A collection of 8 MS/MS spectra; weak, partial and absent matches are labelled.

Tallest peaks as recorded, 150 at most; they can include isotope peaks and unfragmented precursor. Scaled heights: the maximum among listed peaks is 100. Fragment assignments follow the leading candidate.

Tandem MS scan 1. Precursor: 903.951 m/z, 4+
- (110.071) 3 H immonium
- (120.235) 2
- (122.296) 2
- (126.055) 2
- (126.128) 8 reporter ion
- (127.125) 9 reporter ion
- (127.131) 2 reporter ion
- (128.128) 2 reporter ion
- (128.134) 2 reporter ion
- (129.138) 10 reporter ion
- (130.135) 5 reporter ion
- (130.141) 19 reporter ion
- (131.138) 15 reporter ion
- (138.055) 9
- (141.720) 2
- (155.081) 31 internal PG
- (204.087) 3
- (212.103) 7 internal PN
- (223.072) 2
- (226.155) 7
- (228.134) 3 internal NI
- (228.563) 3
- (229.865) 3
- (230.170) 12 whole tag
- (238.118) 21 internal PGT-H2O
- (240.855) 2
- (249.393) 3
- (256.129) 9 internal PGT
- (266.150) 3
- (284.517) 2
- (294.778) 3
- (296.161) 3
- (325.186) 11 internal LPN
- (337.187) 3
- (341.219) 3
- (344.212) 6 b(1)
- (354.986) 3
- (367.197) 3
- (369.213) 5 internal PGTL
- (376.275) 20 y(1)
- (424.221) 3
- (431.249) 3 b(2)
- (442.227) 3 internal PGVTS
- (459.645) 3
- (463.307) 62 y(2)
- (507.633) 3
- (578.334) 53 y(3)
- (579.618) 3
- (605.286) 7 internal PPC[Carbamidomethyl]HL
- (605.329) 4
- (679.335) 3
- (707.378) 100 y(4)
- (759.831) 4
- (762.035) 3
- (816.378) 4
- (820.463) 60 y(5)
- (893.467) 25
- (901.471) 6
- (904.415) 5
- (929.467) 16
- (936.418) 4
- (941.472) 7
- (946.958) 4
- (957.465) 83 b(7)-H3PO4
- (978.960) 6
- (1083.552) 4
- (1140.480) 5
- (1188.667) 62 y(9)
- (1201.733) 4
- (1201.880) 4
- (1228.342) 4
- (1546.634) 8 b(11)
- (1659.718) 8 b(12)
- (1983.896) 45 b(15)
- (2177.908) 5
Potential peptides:
  [TMT6plex]-NSPM[Oxidation]AQT[Phospho]PPC[Carbamidomethyl]HLPNIPGVTSPGTLIEDSK[TMT6plex]	80%
  [TMT6plex]-NS[Phospho]PM[Oxidation]AQTPPC[Carbamidomethyl]HLPNIPGVTSPGTLIEDSK[TMT6plex]	10%
These differ only in where the modification sits.
Measured neutral mass: 3611.775 Da

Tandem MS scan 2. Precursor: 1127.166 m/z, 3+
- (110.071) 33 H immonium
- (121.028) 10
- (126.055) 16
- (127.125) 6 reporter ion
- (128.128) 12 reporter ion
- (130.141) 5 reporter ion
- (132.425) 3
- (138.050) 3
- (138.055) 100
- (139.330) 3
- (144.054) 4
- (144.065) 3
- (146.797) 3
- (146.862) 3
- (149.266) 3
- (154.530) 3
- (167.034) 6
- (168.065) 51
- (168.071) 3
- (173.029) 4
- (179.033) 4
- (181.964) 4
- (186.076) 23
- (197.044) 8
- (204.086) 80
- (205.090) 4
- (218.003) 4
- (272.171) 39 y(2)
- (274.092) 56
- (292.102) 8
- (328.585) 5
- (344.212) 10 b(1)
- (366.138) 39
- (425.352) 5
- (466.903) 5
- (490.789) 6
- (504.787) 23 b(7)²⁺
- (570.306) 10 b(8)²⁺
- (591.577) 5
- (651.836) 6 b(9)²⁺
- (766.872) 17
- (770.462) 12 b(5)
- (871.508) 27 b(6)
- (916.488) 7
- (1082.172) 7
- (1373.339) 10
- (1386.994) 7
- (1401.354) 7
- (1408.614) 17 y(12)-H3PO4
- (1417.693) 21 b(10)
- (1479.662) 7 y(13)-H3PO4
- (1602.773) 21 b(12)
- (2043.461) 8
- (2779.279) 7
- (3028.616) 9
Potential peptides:
  [TMT6plex]-NIIEATHMYDNAAEAC[Carbamidomethyl]STTEEVFNS[Phospho]PR	80%
Measured neutral mass: 3378.476 Da

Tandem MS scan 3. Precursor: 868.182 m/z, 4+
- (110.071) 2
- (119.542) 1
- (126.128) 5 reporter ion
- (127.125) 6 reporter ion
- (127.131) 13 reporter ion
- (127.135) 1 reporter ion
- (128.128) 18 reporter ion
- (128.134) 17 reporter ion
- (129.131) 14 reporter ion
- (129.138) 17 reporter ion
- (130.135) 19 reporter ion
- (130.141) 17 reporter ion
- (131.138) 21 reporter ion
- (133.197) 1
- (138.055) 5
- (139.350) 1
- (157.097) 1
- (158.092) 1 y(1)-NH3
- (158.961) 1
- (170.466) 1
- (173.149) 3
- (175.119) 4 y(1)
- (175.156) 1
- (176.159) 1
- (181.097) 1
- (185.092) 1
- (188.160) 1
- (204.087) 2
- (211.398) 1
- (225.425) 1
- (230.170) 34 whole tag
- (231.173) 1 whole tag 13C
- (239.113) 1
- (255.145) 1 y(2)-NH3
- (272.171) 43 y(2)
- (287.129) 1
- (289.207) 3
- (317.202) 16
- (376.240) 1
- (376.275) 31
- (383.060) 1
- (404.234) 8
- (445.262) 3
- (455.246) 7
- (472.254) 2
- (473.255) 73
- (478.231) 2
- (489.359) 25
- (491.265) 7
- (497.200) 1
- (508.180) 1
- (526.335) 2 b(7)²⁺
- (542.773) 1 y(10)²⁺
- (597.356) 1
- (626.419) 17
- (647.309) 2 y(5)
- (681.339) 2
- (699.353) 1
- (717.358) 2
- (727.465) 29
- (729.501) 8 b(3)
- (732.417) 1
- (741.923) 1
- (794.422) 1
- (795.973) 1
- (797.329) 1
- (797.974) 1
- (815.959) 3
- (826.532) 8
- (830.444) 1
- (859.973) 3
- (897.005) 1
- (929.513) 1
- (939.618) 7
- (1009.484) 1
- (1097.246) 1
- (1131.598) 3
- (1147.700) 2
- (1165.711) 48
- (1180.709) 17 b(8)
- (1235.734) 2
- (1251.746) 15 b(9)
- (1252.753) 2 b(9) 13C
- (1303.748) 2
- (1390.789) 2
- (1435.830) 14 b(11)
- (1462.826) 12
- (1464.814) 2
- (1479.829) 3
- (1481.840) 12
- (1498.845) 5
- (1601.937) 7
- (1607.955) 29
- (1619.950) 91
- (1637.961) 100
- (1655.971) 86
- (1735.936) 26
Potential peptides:
  [TMT6plex]-AAK[TMT6plex]PGPAEAPSPTASPSGDAS[Phospho]PPATAPYDPR	50%
  [TMT6plex]-AAK[TMT6plex]PGPAEAPSPTAS[Phospho]PSGDASPPATAPYDPR	25%
  [TMT6plex]-AAK[TMT6plex]PGPAEAPSPTASPS[Phospho]GDASPPATAPYDPR	5%
These differ only in where the modification sits.
Measured neutral mass: 3468.699 Da

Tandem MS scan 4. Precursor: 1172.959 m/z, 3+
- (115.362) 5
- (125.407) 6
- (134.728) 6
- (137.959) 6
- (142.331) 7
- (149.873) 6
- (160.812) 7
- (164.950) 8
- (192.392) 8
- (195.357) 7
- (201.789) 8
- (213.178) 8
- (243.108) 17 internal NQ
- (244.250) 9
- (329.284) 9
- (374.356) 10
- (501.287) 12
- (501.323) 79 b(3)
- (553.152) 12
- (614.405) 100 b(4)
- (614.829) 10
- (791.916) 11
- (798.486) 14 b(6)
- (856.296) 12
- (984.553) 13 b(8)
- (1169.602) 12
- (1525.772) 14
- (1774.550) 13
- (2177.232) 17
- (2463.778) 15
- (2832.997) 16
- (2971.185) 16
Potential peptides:
  [TMT6plex]-TVAIPSGENQINQIALNPTGTFLYAASGNAVR	60%
Measured neutral mass: 3515.855 Da

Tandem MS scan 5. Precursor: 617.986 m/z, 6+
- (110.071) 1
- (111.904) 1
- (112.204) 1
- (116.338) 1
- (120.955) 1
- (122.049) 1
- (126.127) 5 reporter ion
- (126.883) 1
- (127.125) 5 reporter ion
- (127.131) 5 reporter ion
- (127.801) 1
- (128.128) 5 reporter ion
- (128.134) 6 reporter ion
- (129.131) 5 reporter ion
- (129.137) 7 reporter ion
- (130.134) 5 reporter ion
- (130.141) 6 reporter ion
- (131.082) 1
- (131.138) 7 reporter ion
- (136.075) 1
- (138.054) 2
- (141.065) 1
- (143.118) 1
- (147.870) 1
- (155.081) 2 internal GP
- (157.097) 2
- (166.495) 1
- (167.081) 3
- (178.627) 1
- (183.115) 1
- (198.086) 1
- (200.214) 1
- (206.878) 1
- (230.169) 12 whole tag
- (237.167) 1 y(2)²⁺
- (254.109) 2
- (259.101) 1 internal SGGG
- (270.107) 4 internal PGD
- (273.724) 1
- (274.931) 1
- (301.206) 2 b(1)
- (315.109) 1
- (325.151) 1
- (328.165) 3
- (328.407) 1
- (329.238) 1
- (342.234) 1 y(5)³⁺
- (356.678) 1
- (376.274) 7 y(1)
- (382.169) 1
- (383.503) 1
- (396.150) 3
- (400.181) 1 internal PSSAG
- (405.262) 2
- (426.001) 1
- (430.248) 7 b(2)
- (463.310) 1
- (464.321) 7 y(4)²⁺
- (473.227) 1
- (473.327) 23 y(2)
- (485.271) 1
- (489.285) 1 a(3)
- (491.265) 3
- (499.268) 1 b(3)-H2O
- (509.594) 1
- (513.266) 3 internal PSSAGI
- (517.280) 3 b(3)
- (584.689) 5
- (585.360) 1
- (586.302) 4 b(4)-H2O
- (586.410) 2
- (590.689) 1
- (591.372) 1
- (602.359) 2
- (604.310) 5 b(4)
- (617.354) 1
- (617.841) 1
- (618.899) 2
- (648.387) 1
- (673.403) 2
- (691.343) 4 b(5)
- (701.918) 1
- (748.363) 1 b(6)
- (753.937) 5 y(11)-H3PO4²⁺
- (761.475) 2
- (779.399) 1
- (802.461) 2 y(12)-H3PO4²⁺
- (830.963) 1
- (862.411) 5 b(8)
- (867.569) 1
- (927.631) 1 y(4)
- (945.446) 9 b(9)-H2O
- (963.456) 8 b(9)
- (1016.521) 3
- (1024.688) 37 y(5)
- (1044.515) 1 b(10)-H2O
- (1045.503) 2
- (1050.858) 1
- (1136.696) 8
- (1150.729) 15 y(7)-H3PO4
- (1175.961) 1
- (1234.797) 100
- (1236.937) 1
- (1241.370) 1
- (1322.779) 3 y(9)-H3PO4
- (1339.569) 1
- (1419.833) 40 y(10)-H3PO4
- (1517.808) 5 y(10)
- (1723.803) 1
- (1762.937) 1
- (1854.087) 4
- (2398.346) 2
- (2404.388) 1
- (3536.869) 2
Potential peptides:
  [TMT6plex]-AESSSGGGTVPSSAGILEQGPSPGDGS[Phospho]PPK[TMT6plex]PK[TMT6plex]	99%
Chemical formula: C147[13C]12H260N38[15N]3O57P
Theoretical neutral mass: 3701.8758 Da
Share of listed intensity explained: 58%
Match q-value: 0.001
Measured neutral mass: 3701.872 Da

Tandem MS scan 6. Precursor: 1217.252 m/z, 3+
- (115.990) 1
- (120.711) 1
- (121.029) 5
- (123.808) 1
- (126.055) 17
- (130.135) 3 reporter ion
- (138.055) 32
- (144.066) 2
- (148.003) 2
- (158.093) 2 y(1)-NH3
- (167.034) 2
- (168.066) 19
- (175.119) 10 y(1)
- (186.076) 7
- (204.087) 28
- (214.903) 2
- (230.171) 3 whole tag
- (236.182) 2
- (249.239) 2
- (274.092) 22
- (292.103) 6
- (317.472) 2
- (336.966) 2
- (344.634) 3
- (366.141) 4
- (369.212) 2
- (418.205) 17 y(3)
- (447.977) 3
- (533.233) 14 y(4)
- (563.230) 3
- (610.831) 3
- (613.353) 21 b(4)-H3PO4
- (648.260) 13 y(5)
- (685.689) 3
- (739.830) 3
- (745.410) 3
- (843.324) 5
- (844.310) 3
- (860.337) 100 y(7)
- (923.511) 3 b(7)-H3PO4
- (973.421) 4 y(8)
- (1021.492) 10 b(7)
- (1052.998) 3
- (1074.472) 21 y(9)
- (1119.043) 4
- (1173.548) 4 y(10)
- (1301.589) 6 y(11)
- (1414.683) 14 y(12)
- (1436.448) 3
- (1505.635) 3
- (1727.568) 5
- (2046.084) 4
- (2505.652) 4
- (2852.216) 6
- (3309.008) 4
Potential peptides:
  [TMT6plex]-INSS[Phospho]PNVNTTASGVEDLNIIQVTIPDDDNER	75%
  [TMT6plex]-INS[Phospho]SPNVNTTASGVEDLNIIQVTIPDDDNER	15%
These differ only in where the modification sits.
Measured neutral mass: 3648.734 Da

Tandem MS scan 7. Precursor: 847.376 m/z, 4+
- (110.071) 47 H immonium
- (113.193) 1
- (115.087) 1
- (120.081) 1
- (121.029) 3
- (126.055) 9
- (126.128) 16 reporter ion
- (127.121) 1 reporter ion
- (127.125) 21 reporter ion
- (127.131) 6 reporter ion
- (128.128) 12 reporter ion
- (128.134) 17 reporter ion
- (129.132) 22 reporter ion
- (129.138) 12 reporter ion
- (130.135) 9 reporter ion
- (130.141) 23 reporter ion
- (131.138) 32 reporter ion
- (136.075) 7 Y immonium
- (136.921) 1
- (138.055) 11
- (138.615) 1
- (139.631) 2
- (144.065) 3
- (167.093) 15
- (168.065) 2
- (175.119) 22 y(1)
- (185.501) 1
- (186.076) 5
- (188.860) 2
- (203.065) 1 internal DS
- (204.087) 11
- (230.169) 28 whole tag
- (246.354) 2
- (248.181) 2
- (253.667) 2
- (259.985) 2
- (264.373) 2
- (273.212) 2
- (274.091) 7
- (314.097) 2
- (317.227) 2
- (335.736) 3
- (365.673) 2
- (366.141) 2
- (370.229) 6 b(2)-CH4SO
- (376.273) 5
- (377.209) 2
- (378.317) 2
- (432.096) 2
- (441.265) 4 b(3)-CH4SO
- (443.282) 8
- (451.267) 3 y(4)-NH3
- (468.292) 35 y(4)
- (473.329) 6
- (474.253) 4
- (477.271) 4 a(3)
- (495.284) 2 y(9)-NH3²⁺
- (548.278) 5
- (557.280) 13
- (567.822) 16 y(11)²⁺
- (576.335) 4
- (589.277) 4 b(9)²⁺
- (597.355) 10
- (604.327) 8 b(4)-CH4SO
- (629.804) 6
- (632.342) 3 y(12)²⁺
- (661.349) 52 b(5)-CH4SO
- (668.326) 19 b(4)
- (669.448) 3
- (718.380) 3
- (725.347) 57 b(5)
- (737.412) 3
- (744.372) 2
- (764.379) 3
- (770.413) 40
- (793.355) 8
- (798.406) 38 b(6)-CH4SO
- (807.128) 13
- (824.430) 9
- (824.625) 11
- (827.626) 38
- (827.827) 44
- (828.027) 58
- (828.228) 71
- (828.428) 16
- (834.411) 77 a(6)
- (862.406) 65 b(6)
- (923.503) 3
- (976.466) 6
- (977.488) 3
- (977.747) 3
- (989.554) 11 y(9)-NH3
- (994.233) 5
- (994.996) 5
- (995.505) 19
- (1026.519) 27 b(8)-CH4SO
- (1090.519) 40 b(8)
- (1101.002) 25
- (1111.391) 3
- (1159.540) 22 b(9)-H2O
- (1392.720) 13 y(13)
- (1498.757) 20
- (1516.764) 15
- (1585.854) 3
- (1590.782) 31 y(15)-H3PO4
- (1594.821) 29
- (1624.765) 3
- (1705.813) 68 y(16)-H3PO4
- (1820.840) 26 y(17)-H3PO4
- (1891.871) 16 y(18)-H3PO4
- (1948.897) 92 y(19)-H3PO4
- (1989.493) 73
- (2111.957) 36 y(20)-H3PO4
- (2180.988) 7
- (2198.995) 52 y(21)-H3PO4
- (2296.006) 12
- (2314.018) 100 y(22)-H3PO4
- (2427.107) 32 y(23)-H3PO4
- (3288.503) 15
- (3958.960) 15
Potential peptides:
  [TMT6plex]-GM[Oxidation]AYGHIDSYGADDS[Phospho]EEEGAGPVERPPVR	99%
Chemical formula: C137[13C]4H214N38[15N]O54PS
Theoretical neutral mass: 3385.4761 Da
Share of listed intensity explained: 62%
Measured neutral mass: 3385.475 Da

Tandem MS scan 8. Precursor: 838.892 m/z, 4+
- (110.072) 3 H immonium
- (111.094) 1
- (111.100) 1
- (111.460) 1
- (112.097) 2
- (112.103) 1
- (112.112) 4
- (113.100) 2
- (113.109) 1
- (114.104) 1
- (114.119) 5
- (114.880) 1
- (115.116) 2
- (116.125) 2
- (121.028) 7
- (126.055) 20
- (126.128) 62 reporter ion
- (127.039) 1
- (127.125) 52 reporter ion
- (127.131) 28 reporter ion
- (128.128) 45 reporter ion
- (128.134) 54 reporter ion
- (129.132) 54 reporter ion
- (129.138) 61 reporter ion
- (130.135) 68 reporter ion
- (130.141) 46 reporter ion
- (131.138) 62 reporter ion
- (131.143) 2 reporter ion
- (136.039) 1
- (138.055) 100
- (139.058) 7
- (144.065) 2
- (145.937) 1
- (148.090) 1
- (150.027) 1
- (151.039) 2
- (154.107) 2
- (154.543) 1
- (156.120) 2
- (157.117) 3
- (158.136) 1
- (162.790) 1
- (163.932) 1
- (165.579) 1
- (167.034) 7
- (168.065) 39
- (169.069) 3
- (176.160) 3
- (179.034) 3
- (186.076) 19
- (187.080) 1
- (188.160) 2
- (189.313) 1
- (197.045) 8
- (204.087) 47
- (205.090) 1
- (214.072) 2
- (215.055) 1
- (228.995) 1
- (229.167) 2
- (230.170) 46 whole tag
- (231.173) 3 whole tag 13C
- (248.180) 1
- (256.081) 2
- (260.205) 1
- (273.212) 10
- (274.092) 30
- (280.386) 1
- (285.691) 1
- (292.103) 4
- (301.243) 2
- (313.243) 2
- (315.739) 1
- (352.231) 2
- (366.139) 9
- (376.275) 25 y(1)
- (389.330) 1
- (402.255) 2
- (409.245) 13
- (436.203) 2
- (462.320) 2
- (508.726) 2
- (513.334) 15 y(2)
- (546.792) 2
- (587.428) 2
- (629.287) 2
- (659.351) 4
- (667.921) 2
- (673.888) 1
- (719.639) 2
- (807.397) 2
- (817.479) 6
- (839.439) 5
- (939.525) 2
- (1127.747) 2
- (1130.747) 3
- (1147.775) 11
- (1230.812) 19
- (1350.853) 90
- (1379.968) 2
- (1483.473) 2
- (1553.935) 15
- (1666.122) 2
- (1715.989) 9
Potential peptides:
  [Acetyl]-MTGDATS[Phospho]PEGETDK[TMT6plex]NLANRVHS[Phospho]PHK[TMT6plex]	30%
  [Acetyl]-MT[Phospho]GDATSPEGETDK[TMT6plex]NLANRVHS[Phospho]PHK[TMT6plex]	5%
  [Acetyl]-MTGDAT[Phospho]SPEGETDK[TMT6plex]NLANRVHS[Phospho]PHK[TMT6plex]	5%
These differ only in where the modification sits.
Measured neutral mass: 3351.539 Da

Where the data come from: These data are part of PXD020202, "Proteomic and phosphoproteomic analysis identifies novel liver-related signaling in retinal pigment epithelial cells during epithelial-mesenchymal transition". The sample analysed here came from Homo sapiens. The sample was digested using trypsin. For these measurements the instrument was Q Exactive. Processing: isotope clusters collapsed and converted to charge 1; other peaks left as measured.